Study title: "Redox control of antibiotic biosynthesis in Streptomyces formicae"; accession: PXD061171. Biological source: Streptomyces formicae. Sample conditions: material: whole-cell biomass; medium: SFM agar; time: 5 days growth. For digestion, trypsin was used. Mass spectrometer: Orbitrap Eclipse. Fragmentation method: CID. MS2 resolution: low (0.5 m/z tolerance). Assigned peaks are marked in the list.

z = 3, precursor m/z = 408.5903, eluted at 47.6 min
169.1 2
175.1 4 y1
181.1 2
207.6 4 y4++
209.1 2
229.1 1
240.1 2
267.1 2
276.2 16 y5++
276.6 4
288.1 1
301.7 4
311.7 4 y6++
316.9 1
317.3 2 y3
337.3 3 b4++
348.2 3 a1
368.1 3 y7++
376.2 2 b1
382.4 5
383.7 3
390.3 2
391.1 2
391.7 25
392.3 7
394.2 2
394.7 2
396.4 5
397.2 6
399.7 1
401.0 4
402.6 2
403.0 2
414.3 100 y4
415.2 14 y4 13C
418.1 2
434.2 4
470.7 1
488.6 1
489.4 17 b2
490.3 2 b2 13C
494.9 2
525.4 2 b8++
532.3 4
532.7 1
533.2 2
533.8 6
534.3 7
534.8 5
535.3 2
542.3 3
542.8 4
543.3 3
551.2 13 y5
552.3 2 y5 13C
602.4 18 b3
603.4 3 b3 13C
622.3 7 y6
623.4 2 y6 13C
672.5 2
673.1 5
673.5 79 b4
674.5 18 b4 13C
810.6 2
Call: [+304.2071]-AILAHPAAR
Probability correct: 99%
Molecular formula: C49[13C]7H95N15[15N]2O13
Theoretical neutral mass: 1222.7471 Da